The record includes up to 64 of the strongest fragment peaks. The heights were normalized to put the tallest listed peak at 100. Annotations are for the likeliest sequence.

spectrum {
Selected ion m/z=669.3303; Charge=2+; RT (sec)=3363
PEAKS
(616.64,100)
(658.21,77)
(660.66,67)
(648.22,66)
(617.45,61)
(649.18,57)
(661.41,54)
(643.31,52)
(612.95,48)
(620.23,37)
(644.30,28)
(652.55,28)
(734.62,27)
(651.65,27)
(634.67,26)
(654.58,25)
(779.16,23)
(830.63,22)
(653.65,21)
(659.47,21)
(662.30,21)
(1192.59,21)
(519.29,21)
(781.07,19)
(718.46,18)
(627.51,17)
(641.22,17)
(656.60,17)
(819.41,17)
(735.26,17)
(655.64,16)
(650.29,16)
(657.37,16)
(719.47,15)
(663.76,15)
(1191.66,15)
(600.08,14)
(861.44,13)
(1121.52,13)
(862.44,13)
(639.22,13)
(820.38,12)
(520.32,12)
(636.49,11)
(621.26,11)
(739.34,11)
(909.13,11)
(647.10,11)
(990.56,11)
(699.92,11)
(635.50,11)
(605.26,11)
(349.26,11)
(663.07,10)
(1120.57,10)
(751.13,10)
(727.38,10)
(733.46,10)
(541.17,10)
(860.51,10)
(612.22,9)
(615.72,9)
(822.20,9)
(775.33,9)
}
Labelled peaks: y4 at 519.29; y5 at 620.23; y6 at 733.46; y7 at 861.44; b3 at 349.26; b5 at 605.26; b6 at 718.46; b7 at 819.41; b9 at 1120.57; b10 at 1191.66; prec-H2O++ at 660.66; y5 13C at 621.26
Proposed sequence: [Carbamyl]-AYAQQLTDWAK
Confidence in the match: tentative
Lower-ranked matches: none found
Precursor neutral mass: 1336.646 Da

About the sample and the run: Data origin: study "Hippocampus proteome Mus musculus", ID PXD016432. This sample is of Mus musculus origin. Peptides were produced with trypsin as the protease. The peptide ions were fragmented by CID; the mass spectrometer was Orbitrap Fusion ETD. MS2 resolution: low (0.5 m/z tolerance).